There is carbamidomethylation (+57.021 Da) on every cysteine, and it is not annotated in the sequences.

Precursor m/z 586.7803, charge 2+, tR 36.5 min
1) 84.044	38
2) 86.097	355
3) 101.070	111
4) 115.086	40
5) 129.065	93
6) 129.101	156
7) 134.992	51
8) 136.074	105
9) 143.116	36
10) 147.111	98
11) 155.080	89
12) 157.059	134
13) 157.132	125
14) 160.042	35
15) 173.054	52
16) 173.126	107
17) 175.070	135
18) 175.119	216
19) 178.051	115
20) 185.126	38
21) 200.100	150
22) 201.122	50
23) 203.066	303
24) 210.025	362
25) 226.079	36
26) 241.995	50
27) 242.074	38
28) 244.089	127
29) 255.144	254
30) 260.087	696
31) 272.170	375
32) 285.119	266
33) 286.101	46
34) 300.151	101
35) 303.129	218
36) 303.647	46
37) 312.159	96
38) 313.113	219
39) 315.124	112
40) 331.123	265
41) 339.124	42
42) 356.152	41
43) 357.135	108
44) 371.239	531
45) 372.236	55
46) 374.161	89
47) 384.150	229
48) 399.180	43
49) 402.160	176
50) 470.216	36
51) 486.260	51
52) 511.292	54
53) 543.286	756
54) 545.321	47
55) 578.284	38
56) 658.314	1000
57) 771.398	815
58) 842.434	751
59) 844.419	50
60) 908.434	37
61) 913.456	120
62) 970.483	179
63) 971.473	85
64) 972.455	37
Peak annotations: y1 (175.119), y2 (272.170), y3 (371.239), y4 (486.260), y5 (543.286), y6 (658.314), y7 (771.398), y8 (842.434), y10 (970.483), b2 (203.066), b3 (260.087), b4 (331.123), b5 (402.160), y2-NH3 (255.144), b3-H2O (242.074), b4-H2O (313.113), b5-H2O (384.150), a2 (175.070), a4 (303.129), internal GA-CO (101.070), internal GA (129.065), internal AL-CO (157.132), internal DG (173.054), internal AL (185.126), internal GAA (200.100), immonium L/I (86.097)
Interpretation: SDGAALDGDVPR 0.99
Mods: none | Formula: C47H77N15O20 | Cleavages seen: 10 of 11 | Protein's organism: Amycolatopsis mediterranei | Precursor neutral mass: 1171.546 Da | Order taken from the database: S1-D2

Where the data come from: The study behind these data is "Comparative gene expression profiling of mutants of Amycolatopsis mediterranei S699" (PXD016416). Organism: Amycolatopsis mediterranei S699. Conditions of this sample: material: cells. The proteins had been digested by trypsin. The data come from Q Exactive.